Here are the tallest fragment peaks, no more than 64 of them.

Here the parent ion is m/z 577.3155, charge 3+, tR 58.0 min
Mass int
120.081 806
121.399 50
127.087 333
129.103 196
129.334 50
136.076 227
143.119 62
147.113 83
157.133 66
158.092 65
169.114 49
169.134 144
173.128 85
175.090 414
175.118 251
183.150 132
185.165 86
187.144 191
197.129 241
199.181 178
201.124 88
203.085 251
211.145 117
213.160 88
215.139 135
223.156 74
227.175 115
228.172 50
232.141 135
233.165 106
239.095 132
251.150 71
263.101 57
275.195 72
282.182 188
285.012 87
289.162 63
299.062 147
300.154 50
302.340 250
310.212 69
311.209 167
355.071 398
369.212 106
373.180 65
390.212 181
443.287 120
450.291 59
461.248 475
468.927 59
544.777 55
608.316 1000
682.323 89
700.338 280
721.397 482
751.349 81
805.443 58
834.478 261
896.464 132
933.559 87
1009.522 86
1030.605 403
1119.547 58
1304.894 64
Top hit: AMESPLAPVIIFATNR
ID confidence: confident, 99%
Formula: C78H128N20O22S
Backbone bonds with an ion: 10 of 15
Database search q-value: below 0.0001
Order not shown by the fragments: A1-M2, E3-A7
What each peak is: y1 +R = 175.12; y2 +N = 289.16; y3 +T = 390.21; y4 +A = 461.25; y5 +F = 608.32; y6 +I = 721.40; y7 +I = 834.48; y8 +V = 933.56; y9 +P = 1030.61; b2 +AM = 203.09; b7 = 700.34; b9 +PV = 896.46; b10 +I = 1009.52; y1-NH3 = 158.09; y3-NH3 = 373.18; b7-H2O = 682.32; a2 = 175.09; PV-CO internal = 169.13; PL-CO internal = 183.15; VI-CO internal = 185.17; PV internal = 197.13; II-CO internal = 199.18; PL internal = 211.15; VI internal = 213.16; II internal = 227.18; PLA internal = 282.18; PVI internal = 310.21; SPLA internal = 369.21; imm. F = 120.08

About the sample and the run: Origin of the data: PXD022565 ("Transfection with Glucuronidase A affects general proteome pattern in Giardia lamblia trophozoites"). Sample species: Giardia duodenalis assemblage B. The sample: strain: WBC6; material: trophozoites; genotype: wild type (untransfected); medium: modified TYI-S-33. Proteins were cut into peptides with trypsin. Measured on Q Exactive HF (HCD).